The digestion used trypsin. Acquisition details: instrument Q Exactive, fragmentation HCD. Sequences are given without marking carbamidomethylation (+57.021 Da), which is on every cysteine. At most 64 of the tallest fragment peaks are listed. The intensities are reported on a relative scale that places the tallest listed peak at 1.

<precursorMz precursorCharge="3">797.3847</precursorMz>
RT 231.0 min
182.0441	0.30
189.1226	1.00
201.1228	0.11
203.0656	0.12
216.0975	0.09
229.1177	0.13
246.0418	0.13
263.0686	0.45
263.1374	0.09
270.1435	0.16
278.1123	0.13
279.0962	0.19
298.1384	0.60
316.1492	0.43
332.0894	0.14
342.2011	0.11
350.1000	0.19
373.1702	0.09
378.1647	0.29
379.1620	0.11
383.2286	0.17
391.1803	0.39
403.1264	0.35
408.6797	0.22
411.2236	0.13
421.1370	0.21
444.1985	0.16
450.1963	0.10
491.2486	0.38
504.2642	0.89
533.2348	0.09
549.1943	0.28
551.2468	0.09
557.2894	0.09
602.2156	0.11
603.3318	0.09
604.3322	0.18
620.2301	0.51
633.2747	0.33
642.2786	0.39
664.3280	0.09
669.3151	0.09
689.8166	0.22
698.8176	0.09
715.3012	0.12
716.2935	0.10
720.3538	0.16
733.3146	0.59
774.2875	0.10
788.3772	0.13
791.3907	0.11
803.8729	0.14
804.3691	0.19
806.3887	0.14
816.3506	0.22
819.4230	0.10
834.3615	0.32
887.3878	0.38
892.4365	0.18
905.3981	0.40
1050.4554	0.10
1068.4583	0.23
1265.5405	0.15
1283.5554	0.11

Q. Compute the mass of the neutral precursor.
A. By the relation M = (m/z − 1.00728) × 3, M is 2389.132 Da.

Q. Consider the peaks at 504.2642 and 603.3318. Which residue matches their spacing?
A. Measured gap 99.0676 versus residue mass 99.0684: a match to valine (V).

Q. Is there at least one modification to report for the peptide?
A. Yes. Modification list: oxidation on M2 and deamidation on N19.

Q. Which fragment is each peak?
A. 189.1226: y2, 201.1228: int. SL, 203.0656: int. N[+0.9840]S, 216.0975: int. NT, 229.1177: int. LD, 263.0686: b2, 263.1374: int. YV, 278.1123: int. YN, 279.0962: int. DY, 298.1384: int. IN[+0.9840]S-H2O, 316.1492: int. IN[+0.9840]S, 332.0894: b3-H2O, 342.2011: int. LLD, 350.1000: b3, 373.1702: y4-H2O, 378.1647: int. DYV, 379.1620: int. YNT, 391.1803: y4, 403.1264: b4-H2O, 421.1370: b4, 450.1963: int. TAYN, 491.2486: int. LDYV, 504.2642: y5, 549.1943: b5, 602.2156: b6-H2O, 603.3318: y6, 620.2301: b6, 669.3151: b7-CH4SO, 715.3012: b7-H2O, 716.2935: b7-NH3, 733.3146: b7, 816.3506: b8-H2O, 834.3615: b8, 887.3878: b9-H2O, 905.3981: b9, 1050.4554: b10-H2O, 1068.4583: b10, 1265.5405: b12-H2O, 1283.5554: b12

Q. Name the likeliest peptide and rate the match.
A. DM[+15.9949]SAQALTAYNTLLDYVIN[+0.9840]SLG (prob. 95%)

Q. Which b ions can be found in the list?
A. b2, b3, b4, b5, b6, b7, b8, b9, b10 and b12.

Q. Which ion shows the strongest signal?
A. The ion observed at m/z 189.1226 is y2. It represents the last 2 residues (LG), charge 1+.